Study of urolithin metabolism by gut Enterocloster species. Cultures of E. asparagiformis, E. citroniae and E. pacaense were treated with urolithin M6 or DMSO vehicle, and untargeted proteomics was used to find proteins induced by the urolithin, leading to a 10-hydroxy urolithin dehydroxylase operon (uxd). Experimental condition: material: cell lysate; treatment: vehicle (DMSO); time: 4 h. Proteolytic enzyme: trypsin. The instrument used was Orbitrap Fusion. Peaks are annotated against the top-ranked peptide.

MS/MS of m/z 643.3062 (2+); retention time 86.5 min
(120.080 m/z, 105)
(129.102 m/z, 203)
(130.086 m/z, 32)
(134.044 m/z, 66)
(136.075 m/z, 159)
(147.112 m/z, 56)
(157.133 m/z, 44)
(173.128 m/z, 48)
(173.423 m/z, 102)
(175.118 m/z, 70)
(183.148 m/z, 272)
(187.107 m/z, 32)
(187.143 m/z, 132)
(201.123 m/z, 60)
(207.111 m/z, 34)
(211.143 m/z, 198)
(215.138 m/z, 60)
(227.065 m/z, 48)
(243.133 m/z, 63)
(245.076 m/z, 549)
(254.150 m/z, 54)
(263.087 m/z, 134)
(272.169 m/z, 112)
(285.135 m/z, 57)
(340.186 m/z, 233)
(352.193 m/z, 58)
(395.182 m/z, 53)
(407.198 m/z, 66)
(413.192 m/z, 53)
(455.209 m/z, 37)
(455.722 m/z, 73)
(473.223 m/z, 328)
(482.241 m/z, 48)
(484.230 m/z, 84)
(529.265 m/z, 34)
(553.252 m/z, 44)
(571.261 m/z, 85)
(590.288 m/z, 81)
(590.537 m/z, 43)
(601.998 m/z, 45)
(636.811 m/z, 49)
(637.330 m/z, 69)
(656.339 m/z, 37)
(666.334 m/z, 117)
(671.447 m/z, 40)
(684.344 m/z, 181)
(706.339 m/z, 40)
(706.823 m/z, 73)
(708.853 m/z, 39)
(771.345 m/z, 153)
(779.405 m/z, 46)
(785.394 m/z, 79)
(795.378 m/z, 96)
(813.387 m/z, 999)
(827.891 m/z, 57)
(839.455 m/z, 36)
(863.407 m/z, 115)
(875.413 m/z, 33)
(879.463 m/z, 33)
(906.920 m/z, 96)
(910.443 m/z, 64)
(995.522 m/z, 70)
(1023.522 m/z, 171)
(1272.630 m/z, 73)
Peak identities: y1 134.044 | y2 263.087 | y4 473.223 | b2 285.135 | b3 413.192 | b4 484.230 | b5 571.261 | b6 684.344 | b7 813.387 | b7(2+) 407.198 | b8 910.443 | b8(2+) 455.722 | b9 1023.522 | y2-H2O 245.076 | y4-H2O 455.209 | b3-H2O 395.182 | b5-H2O 553.252 | b6-H2O 666.334 | b7-H2O 795.378 | a7 785.394 | a9 995.522 | int(SL-CO) 173.128 | int(PI-CO) 183.148 | int(SL) 201.123 | int(PI) 211.143 | int(LE-CO) 215.138 | int(LE) 243.133 | int(LEP) 340.186 | immonium F 120.080
Peptide: HFQASLEPIED, probability 99%
Mods: none; Calculated mass: 1284.5986 Da; Precursor error: -0.6 ppm; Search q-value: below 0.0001; Protein: Tryptophanase (ABID13_005285, A0A3E2VBV3); Position in protein: 453-463; Protein's organism: Enterocloster citroniae; Residues the ladder does not order: H1-F2